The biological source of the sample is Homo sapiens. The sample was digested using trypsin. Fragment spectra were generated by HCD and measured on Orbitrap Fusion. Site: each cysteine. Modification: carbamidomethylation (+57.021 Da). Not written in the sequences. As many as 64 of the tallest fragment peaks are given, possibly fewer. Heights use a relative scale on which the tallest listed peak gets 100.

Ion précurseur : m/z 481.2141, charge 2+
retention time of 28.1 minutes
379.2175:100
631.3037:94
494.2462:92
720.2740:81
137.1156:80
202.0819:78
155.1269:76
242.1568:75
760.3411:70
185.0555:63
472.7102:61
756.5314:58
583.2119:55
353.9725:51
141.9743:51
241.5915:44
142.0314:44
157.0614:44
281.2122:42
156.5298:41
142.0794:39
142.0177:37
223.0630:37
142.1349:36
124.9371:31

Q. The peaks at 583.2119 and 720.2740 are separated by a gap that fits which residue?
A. Between the peaks lies a gap of 137.0621, matching histidine (H), for which the residue mass is 137.0589.

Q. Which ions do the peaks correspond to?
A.
155.1269  y(1)
242.1568  y(2)
379.2175  y(3)
494.2462  y(4)
631.3037  y(5)
760.3411  y(6)
202.0819  b(2)
583.2119  b(5)
720.2740  b(6)
137.1156  y(1)-H2O
185.0555  b(2)-NH3

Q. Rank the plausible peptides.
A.
- SNEHDHSK[Label:13C(6)15N(2)], probability 0.99

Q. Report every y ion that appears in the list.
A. y1, y2, y3, y4, y5 and y6.

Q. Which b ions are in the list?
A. b2, b5 and b6.

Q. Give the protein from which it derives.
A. Peptidyl-prolyl cis-trans isomerase G (PPIG, Q13427), residues 527 to 534.

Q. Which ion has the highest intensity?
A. The ion y(3) gives the peak at m/z 379.2175; it corresponds to the last 3 residues (HSK), charge 1+.